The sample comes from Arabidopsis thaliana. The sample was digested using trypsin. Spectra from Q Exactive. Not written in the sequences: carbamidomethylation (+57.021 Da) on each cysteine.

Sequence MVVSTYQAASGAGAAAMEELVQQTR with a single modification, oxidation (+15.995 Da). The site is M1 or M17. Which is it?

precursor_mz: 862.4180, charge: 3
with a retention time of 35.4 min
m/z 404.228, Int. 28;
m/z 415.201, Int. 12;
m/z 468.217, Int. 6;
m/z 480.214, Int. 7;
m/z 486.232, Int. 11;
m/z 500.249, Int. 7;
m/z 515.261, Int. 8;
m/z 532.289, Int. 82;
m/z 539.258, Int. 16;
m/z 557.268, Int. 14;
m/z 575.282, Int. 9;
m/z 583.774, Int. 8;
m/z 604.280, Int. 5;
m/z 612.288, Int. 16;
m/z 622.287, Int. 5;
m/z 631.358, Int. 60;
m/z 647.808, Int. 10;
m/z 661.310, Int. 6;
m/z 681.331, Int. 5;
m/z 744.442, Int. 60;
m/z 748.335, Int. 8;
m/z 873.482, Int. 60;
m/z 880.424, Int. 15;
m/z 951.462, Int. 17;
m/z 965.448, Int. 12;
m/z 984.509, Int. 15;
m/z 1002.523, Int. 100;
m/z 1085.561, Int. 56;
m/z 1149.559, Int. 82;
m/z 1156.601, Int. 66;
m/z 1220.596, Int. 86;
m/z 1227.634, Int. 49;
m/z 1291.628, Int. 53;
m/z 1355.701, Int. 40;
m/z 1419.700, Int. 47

Compatible with y9 at 1149.559, y10 at 1220.596 and y11 at 1291.628: M17. Not compatible: M1. It is on M17, making the peptide MVVSTYQAASGAGAAAM[Oxidation]EELVQQTR.

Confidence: 0.99
Assignments: y3 = 404.228 | STYQ internal = 480.214 | b5-H2O = 500.249 | y4-NH3 = 515.261 | y4 = 532.289 | y9^2 = 575.282 | y5 = 631.358 | b6 = 681.331 | y6 = 744.442 | y7 = 873.482 | b8 = 880.424 | b9 = 951.462 | y8-H2O = 984.509 | y8 = 1002.523 | y9-CH4SO = 1085.561 | y9 = 1149.559 | y10-CH4SO = 1156.601 | y10 = 1220.596 | y11-CH4SO = 1227.634 | y11 = 1291.628 | y13-CH4SO = 1355.701 | y13 = 1419.700